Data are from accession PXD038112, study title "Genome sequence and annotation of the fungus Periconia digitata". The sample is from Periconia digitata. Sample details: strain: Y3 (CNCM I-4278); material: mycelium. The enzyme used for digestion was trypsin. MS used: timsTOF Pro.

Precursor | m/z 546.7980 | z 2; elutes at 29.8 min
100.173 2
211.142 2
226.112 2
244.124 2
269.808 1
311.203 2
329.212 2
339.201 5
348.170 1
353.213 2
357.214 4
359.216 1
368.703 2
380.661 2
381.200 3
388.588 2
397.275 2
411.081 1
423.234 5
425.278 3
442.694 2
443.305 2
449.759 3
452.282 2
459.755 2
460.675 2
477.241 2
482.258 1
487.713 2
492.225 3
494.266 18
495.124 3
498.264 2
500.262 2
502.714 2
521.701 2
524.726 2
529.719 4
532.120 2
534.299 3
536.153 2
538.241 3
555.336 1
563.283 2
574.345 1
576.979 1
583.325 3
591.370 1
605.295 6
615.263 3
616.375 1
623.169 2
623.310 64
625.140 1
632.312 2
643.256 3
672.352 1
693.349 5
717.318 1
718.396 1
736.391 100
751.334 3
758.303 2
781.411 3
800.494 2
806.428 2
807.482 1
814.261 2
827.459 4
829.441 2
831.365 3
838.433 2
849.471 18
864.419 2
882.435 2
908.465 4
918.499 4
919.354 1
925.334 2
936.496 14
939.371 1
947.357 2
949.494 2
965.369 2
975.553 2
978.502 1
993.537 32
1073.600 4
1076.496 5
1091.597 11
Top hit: VGSILEATFR - 99%
Modifications: none
Formula: C49H81N13O15
Intensity explained: 59%
Protein match: tRNA ligase (PDIGIT_LOCUS1075, A0A9W4XDN9)
Species: Periconia digitata
Measured neutral mass: 1091.581 Da
Order not shown by the fragments: G2-S3, T8-F9
Identified fragments: 339.201 (b4-H2O) | 357.214 (b4) | 368.703 (y6 2+) | 423.234 (y3) | 452.282 (b5-H2O) | 459.755 (y8-H2O 2+) | 477.241 (y4-NH3) | 494.266 (y4) | 605.295 (y5-H2O) | 623.310 (y5) | 718.396 (y6-H2O) | 736.391 (y6) | 849.471 (y7) | 918.499 (b9) | 993.537 (y9)